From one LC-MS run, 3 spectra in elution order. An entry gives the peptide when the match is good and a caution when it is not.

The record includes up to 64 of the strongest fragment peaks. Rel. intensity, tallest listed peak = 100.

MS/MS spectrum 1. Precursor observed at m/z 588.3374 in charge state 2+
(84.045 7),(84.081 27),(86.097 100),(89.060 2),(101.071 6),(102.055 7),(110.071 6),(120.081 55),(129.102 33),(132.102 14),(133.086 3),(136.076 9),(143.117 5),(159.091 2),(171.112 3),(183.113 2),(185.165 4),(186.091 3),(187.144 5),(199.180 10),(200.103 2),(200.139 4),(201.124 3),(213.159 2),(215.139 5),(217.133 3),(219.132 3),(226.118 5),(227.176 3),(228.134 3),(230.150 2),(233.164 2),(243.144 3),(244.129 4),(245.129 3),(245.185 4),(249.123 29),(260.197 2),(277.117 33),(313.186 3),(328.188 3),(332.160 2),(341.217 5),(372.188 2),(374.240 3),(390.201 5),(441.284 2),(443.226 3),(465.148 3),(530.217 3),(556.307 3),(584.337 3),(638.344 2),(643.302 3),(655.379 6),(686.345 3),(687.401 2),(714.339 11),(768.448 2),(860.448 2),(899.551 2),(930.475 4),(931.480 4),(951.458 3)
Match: FELVDKQALL - 90%
Matched peaks:
y1: 132.102
y2: 245.185
y6: 687.401
y8: 899.551
b2: 277.117
b3: 390.201
b7: 860.448
b8: 931.480
y2-18: 227.176
b3-18: 372.188
a2: 249.123
LV-28 internal: 185.165
QA internal: 200.103
LV internal: 213.159
DK internal: 244.129
QAL internal: 313.186
LVD internal: 328.188
DKQA internal: 443.226
imm. E-18: 84.045
imm. K-17: 84.081
imm. L/I: 86.097
imm. Q: 101.071
imm. E: 102.055
imm. F: 120.081

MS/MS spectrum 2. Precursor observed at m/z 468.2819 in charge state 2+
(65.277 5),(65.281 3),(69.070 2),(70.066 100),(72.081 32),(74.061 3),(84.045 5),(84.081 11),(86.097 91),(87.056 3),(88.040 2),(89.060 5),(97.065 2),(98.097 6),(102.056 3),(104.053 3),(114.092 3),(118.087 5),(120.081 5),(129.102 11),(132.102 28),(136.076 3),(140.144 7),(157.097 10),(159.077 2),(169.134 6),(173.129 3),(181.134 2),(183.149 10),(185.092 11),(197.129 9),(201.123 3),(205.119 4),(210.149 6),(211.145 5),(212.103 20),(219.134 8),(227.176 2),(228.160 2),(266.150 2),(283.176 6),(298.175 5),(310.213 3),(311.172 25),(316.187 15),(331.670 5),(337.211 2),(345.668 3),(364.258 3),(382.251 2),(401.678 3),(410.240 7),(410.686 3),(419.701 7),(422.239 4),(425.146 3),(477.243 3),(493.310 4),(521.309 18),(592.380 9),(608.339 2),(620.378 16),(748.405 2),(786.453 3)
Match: unassigned

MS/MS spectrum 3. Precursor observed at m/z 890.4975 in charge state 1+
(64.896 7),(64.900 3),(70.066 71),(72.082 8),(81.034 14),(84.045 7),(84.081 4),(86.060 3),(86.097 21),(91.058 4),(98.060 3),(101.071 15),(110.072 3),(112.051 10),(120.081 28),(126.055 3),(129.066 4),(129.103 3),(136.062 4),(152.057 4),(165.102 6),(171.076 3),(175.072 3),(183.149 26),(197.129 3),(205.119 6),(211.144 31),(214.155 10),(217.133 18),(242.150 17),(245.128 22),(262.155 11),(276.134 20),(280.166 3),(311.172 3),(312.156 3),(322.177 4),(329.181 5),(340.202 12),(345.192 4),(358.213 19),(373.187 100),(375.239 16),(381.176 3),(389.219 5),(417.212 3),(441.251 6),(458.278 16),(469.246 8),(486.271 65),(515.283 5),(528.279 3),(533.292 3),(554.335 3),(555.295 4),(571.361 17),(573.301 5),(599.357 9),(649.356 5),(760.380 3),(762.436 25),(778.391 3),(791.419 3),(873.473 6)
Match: LPFQLSSV - 90%
Matched peaks:
y2: 205.119
y5: 533.292
b2: 211.144
b3: 358.213
b4: 486.271
b5: 599.357
y5-18: 515.283
b4-17: 469.246
a2: 183.149
a4: 458.278
a5: 571.361
prec-17: 873.473
SS internal: 175.072
QL-28 internal: 214.155
PF-28 internal: 217.133
QL internal: 242.150
PF internal: 245.128
FQ internal: 276.134
QLS-18 internal: 311.172
QLS internal: 329.181
PFQ internal: 373.187
FQL internal: 389.219
PFQLS internal: 573.301
imm. P: 70.066
imm. V: 72.082
imm. Q-17: 84.045
imm. L/I: 86.097
imm. Q: 101.071
imm. F: 120.081

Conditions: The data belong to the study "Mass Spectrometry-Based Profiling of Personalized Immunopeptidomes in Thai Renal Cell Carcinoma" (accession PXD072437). Derived from Homo sapiens. Immunopeptidomes of renal cell carcinoma tumours from 13 patients were profiled to find tumour-specific HLA class I ligands and neoantigens. Patient exome sequencing gave personalised protein databases. Peptides were identified by database search and de novo sequencing, and each tumour's peptides were fractionated and run as a fraction series. Experimental condition: material: kidney tumour tissue; clinical group: renal cell carcinoma; extract: HLA class I immunopeptides (W6/32 immunoprecipitation); fraction: 6. Protease digestion: not performed. Instrument for these spectra: Q Exactive HF.